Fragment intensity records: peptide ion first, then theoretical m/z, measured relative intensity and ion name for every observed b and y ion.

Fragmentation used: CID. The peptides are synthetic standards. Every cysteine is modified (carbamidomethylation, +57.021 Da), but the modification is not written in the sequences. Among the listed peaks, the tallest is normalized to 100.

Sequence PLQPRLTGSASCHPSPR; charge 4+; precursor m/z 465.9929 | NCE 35
1. 550.943 Th, 100 [y15^3]
2. 456.257 Th, 96 [y4]
3. 508.256 Th, 62 [y14^3]
4. 588.637 Th, 53 [y16^3]
5. 593.315 Th, 12 [y5]
6. 592.357 Th, 12 [b5]
7. 528.238 Th, 11 [y10^2]
8. 339.203 Th, 11 [b3]
9. 432.259 Th, 10 [b8^2]
10. 175.119 Th, 10 [y1]
11. 578.762 Th, 9 [y11^2]
12. 211.144 Th, 8 [b2]
13. 228.632 Th, 8 [y4^2]
14. 634.824 Th, 8 [b12^2]
15. 353.224 Th, 7 [b6^2]
16. 554.809 Th, 7 [b11^2]
17. 703.354 Th, 6 [b13^2]
18. 359.204 Th, 6 [y3]
19. 635.304 Th, 6 [y12^2]
20. 297.161 Th, 6 [y5^2]
21. 705.441 Th, 5 [b6]
22. 272.172 Th, 5 [y2]
23. 713.354 Th, 5 [y13^2]
24. 511.293 Th, 5 [b10^2]
25. 475.905 Th, 4 [y13^3]
26. 530.600 Th, 3 [b15^3]
27. 386.177 Th, 3 [y11^3]
28. 377.177 Th, 3 [y6^2]
29. 296.682 Th, 3 [b5^2]
30. 352.494 Th, 3 [y10^3]
31. 753.346 Th, 2 [y6]
32. 198.443 Th, 2 [y5^3]
33. 1021.579 Th, 1 [b10]
34. 304.477 Th, 1 [y8^3]
35. 180.106 Th, 1 [y3^2]
36. 863.510 Th, 1 [b8]
37. 882.452 Th, 1 [y16^2]
38. 1108.611 Th, 1 [b11]
39. 840.378 Th, 1 [y7]
40. 795.396 Th, 1 [b15^2]
41. 1269.600 Th, 1 [y12]
42. 806.488 Th, 1 [b7]
43. 1268.642 Th, 1 [b12]
44. 911.415 Th, 1 [y8]

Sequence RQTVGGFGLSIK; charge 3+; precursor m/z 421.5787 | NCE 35
1. 389.727 Th, 100 [y8^2]
2. 517.334 Th, 98 [y5]
3. 778.446 Th, 87 [y8]
4. 485.283 Th, 78 [b4]
5. 373.701 Th, 50 [b7^2]
6. 243.145 Th, 49 [b4^2]
7. 332.705 Th, 41 [y6^2]
8. 386.215 Th, 36 [b3]
9. 361.216 Th, 25 [y7^2]
10. 599.326 Th, 22 [b6]
11. 402.212 Th, 21 [b8^2]
12. 542.305 Th, 20 [b5]
13. 458.754 Th, 19 [b9^2]
14. 664.403 Th, 17 [y6]
15. 347.229 Th, 17 [y3]
16. 271.656 Th, 17 [b5^2]
17. 460.313 Th, 16 [y4]
18. 285.167 Th, 14 [b2]
19. 502.270 Th, 13 [b10^2]
20. 300.167 Th, 13 [b6^2]
21. 721.424 Th, 11 [y7]
22. 439.261 Th, 5 [y9^2]
23. 259.171 Th, 5 [y5^2]
24. 193.611 Th, 4 [b3^2]
25. 558.812 Th, 4 [b11^2]
26. 147.113 Th, 4 [y1]
27. 260.197 Th, 4 [y2]
28. 230.660 Th, 3 [y4^2]
29. 746.394 Th, 3 [b7]
30. 803.416 Th, 2 [b8]
31. 489.785 Th, 2 [y10^2]
32. 143.087 Th, 1 [b2^2]
33. 174.118 Th, 1 [y3^2]
34. 877.514 Th, 1 [y9]
35. 1003.532 Th, 1 [b10]
36. 916.500 Th, 1 [b9]

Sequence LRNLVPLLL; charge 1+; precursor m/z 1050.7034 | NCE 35
1. 937.619 Th, 100 [y8]
2. 919.609 Th, 64 [b8]
3. 596.388 Th, 36 [b5]
4. 455.323 Th, 17 [y4]
5. 806.525 Th, 15 [b7]
6. 497.319 Th, 11 [b4]
7. 384.235 Th, 6 [b3]
8. 693.441 Th, 3 [b6]
9. 554.391 Th, 1 [y5]

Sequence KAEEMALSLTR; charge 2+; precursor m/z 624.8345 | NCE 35
1. 1120.567 Th, 100 [y10]
2. 1049.530 Th, 74 [y9]
3. 660.302 Th, 65 [b6]
4. 660.404 Th, 65 [y6]
5. 791.444 Th, 60 [y7]
6. 920.487 Th, 51 [y8]
7. 589.265 Th, 48 [b5]
8. 589.367 Th, 48 [y5]
9. 476.283 Th, 39 [y4]
10. 773.386 Th, 17 [b7]
11. 389.251 Th, 8 [y3]
12. 329.182 Th, 7 [b3]
13. 458.225 Th, 6 [b4]
14. 973.502 Th, 6 [b9]
15. 860.418 Th, 6 [b8]
16. 1074.550 Th, 6 [b10]
17. 276.167 Th, 5 [y2]
18. 200.139 Th, 4 [b2]
19. 560.787 Th, 2 [y10^2]
20. 396.226 Th, 1 [y7^2]
21. 525.268 Th, 1 [y9^2]
22. 487.255 Th, 1 [b9^2]
23. 295.136 Th, 1 [b5^2]
24. 295.187 Th, 1 [y5^2]
25. 175.119 Th, 1 [y1]
26. 387.197 Th, 1 [b7^2]